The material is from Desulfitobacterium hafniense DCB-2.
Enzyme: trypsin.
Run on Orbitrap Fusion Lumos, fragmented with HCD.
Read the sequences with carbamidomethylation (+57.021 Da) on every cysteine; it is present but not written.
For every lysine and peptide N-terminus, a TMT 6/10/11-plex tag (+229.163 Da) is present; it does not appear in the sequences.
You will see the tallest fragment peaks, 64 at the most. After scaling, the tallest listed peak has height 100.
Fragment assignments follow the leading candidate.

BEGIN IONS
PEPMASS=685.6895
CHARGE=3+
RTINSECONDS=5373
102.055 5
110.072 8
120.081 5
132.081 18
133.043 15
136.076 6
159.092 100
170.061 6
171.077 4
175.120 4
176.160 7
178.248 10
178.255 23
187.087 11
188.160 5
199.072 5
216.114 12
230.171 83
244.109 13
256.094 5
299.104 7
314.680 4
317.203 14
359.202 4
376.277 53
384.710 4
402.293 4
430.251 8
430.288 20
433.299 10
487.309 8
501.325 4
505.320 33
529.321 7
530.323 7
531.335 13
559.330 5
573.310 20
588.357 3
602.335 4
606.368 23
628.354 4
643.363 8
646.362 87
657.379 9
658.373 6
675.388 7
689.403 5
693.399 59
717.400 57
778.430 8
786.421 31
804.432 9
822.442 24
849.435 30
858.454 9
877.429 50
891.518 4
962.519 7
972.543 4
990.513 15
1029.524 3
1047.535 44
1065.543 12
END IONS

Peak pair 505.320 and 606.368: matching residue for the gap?
The peaks are 101.048 apart, matching threonine (T) with residue mass 101.048.

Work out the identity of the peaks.
376.277 [y1], 505.320 [y2], 606.368 [y3], 693.399 [y4], 822.442 [y5], 1065.543 [y7], 317.203 [b1], 430.288 [b2], 531.335 [b3], 646.362 [b4], 717.400 [b5], 877.429 [b6], 990.513 [b7], 1047.535 [b8], 487.309 [y2-H2O], 588.357 [y3-H2O], 675.388 [y4-H2O], 804.432 [y5-H2O], 628.354 [b4-H2O], 1029.524 [b8-H2O], 402.293 [a2], 689.403 [a5], 849.435 [a6], 962.519 [a7], 216.114 [int GW-CO], 244.109 [int GW], 102.055 [Imm-E], 133.043 [Imm-C(cam)], 159.092 [Imm-W], 230.171 [tag ion]

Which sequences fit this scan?
SITDACLGWESTEK
Conf.: near certain

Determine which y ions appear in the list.
y1, y2, y3, y4, y5 and y7.

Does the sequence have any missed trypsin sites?
The peptide contains none.